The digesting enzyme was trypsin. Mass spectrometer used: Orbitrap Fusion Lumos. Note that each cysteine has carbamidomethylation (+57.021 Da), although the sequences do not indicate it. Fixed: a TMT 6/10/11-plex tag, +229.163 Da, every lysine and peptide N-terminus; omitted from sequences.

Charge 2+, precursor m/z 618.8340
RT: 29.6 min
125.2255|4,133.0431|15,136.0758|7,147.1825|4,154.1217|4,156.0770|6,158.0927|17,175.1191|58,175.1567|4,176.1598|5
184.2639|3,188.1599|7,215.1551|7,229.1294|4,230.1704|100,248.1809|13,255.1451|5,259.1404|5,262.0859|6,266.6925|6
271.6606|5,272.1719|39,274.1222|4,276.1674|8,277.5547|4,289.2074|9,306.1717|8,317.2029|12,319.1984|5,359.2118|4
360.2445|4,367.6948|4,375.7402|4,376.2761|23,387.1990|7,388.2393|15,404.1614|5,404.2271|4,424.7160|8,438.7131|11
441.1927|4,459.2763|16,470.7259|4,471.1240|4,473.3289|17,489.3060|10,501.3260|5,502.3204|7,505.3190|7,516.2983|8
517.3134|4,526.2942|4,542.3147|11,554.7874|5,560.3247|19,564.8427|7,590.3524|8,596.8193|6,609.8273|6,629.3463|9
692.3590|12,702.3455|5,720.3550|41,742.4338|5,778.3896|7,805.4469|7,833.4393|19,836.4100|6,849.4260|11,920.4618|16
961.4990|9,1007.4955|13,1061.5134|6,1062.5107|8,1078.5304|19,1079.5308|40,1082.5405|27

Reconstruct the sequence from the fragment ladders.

Charge 2+ and m/z 618.8340 put the neutral mass of the precursor at 1235.653 Da.

From the C-terminus, the y series, with water plus one proton (19.018) as its origin:
y1 175.1191: +156.1013 = R
y2 276.1674: +101.0483 = T
y3 404.2271: +128.0597 = Q
y4 517.3134: +113.0863 = L/I
y6 778.3896: +261.0762 = a gap that may be C(+57.02) + T, or M(+15.99) + N (this step gives no order)
y7 849.4260: +71.0364 = A
y8 920.4618: +71.0358 = A
Going from the last y ion to the whole peptide (MH+): 316.20 = S with the terminal +229.16

b ladder, read from the N-terminal end, beginning with a proton (1.007):
b1 317.2029: +316.1956 = S with the terminal +229.16
b2 388.2393: +71.0364 = A
b3 459.2763: +71.0370 = A
b4 560.3247: +101.0484 = T
b5 720.3550: +160.0303 = C(+57.02)
b6 833.4393: +113.0843 = L/I
b7 961.4990: +128.0597 = Q
How far from the last b ion to MH+ minus water? 257.15 = a gap that may be R + T (this step gives no order)

Peptide: SAATCLQTR | calculated mass: 1235.650 Da. The steps do not tell L from I, so the letters chosen there are not shown by the ladders.

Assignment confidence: 0.99
Labelled peaks:
ion	m/z
immonium C(cam)	133.0431
y(1)-NH3	158.0927
y(1)	175.1191
intact tag	230.1704
y(2)-NH3	259.1404
y(2)	276.1674
a(1)	289.2074
b(1)	317.2029
a(2)	360.2445
y(3)-NH3	387.1990
b(2)	388.2393
internal-AATC	404.1614
y(3)	404.2271
b(3)	459.2763
y(4)	517.3134
b(4)-H2O	542.3147
b(4)	560.3247
parent-H2O 2+	609.8273
a(5)	692.3590
b(5)-H2O	702.3455
b(5)	720.3550
y(6)	778.3896
a(6)	805.4469
b(6)	833.4393
y(7)	849.4260
y(8)	920.4618
b(7)	961.4990